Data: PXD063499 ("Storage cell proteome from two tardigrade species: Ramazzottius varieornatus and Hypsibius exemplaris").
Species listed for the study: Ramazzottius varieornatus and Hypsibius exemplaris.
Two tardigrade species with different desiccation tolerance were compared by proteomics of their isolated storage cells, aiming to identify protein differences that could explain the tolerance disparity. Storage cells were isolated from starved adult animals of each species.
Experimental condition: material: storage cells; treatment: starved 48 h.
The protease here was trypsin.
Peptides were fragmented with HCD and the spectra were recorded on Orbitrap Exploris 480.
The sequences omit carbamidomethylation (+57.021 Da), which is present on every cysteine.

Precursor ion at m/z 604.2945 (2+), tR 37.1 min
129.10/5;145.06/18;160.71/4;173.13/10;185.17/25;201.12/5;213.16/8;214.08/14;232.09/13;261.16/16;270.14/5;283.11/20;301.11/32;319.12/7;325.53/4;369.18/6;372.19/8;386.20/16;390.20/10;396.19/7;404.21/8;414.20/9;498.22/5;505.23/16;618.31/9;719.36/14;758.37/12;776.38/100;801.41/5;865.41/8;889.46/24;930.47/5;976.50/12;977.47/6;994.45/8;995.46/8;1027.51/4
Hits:
1. SGSSIGTIDENK - 0.99
Elemental formula: C48H82N14O22
Theoretical neutral mass: 1206.5728 Da
Cleavages seen: 9 of 11
Protein match: Citrate synthase (BV898_06829, A0A1W0WVG8)
Precursor neutral mass: 1206.574 Da
Peak annotations: y2 (261.16) | y3 (390.20) | y4 (505.23) | y5 (618.31) | y6 (719.36) | y7 (776.38) | y8 (889.46) | y9 (976.50) | b2 (145.06) | b3 (232.09) | b4 (319.12) | y1-18 (129.10) | y3-18 (372.19) | y7-18 (758.37) | b3-18 (214.08) | b4-18 (301.11) | b5-18 (414.20) | int SI-28 (173.13) | int SI (201.12)